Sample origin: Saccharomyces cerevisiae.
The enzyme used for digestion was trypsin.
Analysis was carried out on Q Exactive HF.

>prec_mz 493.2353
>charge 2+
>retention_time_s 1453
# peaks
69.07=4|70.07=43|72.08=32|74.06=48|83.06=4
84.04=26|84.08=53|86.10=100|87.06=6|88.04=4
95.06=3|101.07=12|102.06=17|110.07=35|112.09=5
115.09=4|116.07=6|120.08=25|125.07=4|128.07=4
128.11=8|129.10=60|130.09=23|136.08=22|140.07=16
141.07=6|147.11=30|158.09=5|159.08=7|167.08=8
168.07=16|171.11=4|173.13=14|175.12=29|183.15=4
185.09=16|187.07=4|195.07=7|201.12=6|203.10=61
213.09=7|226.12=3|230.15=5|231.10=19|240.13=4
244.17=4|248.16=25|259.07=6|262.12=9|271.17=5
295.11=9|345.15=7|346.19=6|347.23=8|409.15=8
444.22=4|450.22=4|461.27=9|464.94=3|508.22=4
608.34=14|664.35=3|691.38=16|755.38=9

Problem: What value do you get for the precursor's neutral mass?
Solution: Multiplying (m/z − 1.00728) by 2 gives a neutral mass of 984.456 Da.

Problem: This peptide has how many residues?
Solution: Length: 8 residues.

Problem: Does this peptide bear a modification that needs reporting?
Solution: Reportable modification: yes; oxidation on M3.

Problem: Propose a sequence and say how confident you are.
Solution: {"TEM[+15.9949]FNVTK": "99%"}

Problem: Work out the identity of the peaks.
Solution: 203.10: a(2), 129.10: y(1)-H2O, 84.08: immonium K-NH3, 74.06: a(1), 72.08: immonium V, 147.11: y(1), 84.04: immonium E-H2O, 248.16: y(2), 120.08: immonium F, 130.09: y(1)-NH3, 231.10: b(2), 102.06: immonium E, 691.38: y(6)-CH4SO, 608.34: y(5), 755.38: y(6), 461.27: y(4), 409.15: internal-M[+15.9949]FN, 347.23: y(3), 213.09: b(2)-H2O, 87.06: immonium N, 230.15: y(2)-H2O, 508.22: internal-M[+15.9949]FNV